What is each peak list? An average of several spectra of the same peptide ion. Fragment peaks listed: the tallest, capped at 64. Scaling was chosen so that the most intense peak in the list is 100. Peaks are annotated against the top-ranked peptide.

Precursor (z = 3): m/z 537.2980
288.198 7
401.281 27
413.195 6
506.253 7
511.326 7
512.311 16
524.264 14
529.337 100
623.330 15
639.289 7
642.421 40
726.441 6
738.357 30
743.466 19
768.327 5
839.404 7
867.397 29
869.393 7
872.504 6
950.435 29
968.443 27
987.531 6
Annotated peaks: 288.20 -> y2 | 401.28 -> y3 | 413.20 -> int(PTVD) | 506.25 -> b5-H2O | 511.33 -> y4-H2O | 512.31 -> y4-NH3 | 524.26 -> b5 | 529.34 -> y4 | 623.33 -> b6 | 639.29 -> int(PEPTVD) | 642.42 -> y5 | 726.44 -> y6-NH3 | 738.36 -> b7 | 743.47 -> y6 | 839.40 -> a8 | 867.40 -> b8 | 872.50 -> y7 | 950.44 -> b9-H2O | 968.44 -> b9 | 987.53 -> y8
ID: VPEPTVDETIQILR
Estimated confidence: high, 98%
Other possibilities: none close
PTMs: none

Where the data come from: Sample from Zea mays. The method of fragmentation was CID.